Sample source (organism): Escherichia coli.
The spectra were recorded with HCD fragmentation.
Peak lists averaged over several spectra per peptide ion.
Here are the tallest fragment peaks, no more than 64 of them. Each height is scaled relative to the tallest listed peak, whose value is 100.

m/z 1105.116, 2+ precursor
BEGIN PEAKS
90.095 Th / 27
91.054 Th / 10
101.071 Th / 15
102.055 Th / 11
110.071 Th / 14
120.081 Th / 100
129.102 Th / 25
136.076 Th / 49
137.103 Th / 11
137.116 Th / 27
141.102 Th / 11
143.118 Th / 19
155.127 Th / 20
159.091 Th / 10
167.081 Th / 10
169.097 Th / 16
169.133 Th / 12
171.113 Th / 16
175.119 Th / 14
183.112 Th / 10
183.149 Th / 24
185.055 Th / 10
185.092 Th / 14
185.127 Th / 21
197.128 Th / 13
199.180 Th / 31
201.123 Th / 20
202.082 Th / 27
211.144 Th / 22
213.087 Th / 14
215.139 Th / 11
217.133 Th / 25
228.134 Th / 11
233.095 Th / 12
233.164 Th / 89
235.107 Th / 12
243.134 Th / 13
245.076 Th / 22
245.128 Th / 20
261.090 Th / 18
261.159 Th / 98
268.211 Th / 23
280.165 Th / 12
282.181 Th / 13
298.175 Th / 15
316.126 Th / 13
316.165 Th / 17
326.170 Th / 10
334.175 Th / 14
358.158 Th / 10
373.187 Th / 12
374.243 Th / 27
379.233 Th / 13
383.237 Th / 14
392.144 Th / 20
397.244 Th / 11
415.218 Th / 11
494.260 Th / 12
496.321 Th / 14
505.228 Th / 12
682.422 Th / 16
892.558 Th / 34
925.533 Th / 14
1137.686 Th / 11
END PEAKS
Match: FILLDEPFAGVDPISVIDIK(+8.01)
Assignment confidence: fairly confident
Mods: a heavy SILAC label on K20 | Elemental formula: C99[13C]6H165N19[15N]2O30 | Cleavages seen: 8 of 19 | Protein: Lipopolysaccharide export system ATP-binding protein LptB (lptB, P0A9V1) | Position in protein: 158-177 | Residues the ladder does not order: F1-I2, L4-D12, P13-I14, S15-V16
Fragment ions: 102.055: immonium E, 120.081: immonium F, 137.116: y1-H2O, 155.127: y1, 228.134: int. AGV, 233.164: a2, 261.159: b2, 268.211: y2, 280.165: int. PIS-H2O, 298.175: int. PIS, 316.165: int. PFA, 326.170: int. DPI, 358.158: int. LDE, 373.187: int. PFAG, 374.243: b3, 383.237: y3, 397.244: int. PISV, 415.218: int. SVID, 496.321: y4, 682.422: y6, 892.558: y8